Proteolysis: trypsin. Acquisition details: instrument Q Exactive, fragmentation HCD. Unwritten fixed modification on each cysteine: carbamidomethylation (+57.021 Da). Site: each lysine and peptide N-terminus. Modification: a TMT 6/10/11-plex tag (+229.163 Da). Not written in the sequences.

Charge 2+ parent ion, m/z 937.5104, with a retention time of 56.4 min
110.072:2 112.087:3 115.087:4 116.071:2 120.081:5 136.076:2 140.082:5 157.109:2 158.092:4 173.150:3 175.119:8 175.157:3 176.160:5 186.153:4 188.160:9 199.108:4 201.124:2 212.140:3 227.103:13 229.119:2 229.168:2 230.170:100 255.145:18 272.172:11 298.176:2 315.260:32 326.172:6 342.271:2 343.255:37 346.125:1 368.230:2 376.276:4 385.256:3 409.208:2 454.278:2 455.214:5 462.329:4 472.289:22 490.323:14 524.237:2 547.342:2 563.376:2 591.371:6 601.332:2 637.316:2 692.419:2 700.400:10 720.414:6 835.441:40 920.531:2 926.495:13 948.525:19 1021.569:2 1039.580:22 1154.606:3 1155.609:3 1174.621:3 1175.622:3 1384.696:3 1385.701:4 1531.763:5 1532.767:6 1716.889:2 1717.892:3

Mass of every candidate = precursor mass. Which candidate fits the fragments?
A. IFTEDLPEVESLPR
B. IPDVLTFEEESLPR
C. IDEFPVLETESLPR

A = IFTEDLPEVESLPR.

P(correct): 99%
Labelled peaks: {"intact tag": 230.17, "b5": 835.44, "b1": 343.26, "a1": 315.26, "y9": 1039.58, "y4": 472.29, "b6": 948.53, "y2-NH3": 255.15, "b2": 490.32, "internal PE": 227.10, "y8": 926.50, "y2": 272.17, "y6": 700.40, "y1": 175.12, "b3": 591.37, "y13 isotope": 1532.77, "internal DLP": 326.17, "b4": 720.41, "imm. F": 120.08, "internal EDLP": 455.21, "y13": 1531.76, "y1-NH3": 158.09, "internal PE-CO": 199.11, "y12 isotope": 1385.70, "a2": 462.33, "y12": 1384.70, "y3": 385.26, "b8 isotope": 1175.62, "y10 isotope": 1155.61, "imm. R-NH3": 112.09, "b8": 1174.62, "y10": 1154.61, "y5": 601.33, "internal DL": 229.12, "y9-H2O": 1021.57, "y1-H2O": 157.11, "a6": 920.53, "a4": 692.42, "internal SLP": 298.18, "internal SL": 201.12, "y4-H2O": 454.28, "a3": 563.38, "y3-NH3": 368.23, "internal TED": 346.13}